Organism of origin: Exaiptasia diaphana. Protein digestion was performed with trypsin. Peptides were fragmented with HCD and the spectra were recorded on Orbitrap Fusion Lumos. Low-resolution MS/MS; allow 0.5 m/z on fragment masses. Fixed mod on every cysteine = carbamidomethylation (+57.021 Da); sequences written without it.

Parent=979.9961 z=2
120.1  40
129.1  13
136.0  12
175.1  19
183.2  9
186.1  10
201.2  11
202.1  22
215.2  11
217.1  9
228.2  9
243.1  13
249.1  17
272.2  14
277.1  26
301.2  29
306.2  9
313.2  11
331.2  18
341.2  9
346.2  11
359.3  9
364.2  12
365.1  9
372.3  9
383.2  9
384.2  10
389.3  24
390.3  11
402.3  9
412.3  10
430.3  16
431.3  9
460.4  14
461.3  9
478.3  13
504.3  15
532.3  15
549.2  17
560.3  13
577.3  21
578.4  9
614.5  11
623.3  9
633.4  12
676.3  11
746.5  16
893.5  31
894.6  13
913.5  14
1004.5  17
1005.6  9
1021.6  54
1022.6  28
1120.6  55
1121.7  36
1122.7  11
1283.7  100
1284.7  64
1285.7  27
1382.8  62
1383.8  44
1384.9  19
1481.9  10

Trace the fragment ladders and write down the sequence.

Precursor m/z 979.9961 at 2+ works out to 1957.978 Da neutral mass.

y-ion series, C-terminus onward, starting at 19.018 (water plus a proton):
y1 175.1: +156.1 = R
y3 389.3: +214.2 = perhaps D + V, or L/I + T (order unknown)
y4 504.3: +115.0 = D
y5 633.4: +129.1 = E
y6 746.5: +113.1 = L/I
y7 893.5: +147.0 = F
y8 1021.6: +128.1 = K/Q
y9 1120.6: +99.0 = V
y10 1283.7: +163.1 = Y
y11 1382.8: +99.1 = V
y12 1481.9: +99.1 = V
Interval from the last y ion to the full peptide (MH+): 477.1 = a gap of unknown composition

b series, read from the N-terminus, beginning at a proton (1.007):
b2 277.1: +276.1 = perhaps E + F, or E + M(+15.99), or L/I + Y (order unknown)
b3 364.2: +87.1 = S
b4 478.3: +114.1 = N
b5 577.3: +99.0 = V
b6 676.3: +99.0 = V

So far the sequence reads [gap 276.1]SNVVYV(K/Q)FLED[gap 214.2]R, with masses in place of the unread parts. Each L may be isoleucine.

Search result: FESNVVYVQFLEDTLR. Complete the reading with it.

Gap 276.1 -> FE (276.111)
Gap 214.2 -> TL (214.132)
Its calculated mass is 1957.979 Da, and the precursor gives 1957.978.

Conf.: 99%
Matched peaks: 1283.7 is y10; 1284.7 is y10 iso1; 1382.8 is y11; 1120.6 is y9; 1021.6 is y8; 1383.8 is y11 iso1; 1121.7 is y9 iso1; 893.5 is y7; 1022.6 is y8 iso1; 277.1 is b2; 389.3 is y3; 577.3 is b5; 175.1 is y1; 549.2 is a5; 249.1 is a2; 1004.5 is y8-17; 746.5 is y6; 504.3 is y4; 894.6 is y7 iso1; 478.3 is b4; 560.3 is b5-17; 633.4 is y5; 364.2 is b3; 136.0 is Y immonium; 676.3 is b6; 346.2 is b3-18; 1481.9 is y12; 578.4 is b5 iso1; 1005.6 is y8-17 iso1; 372.3 is y3-17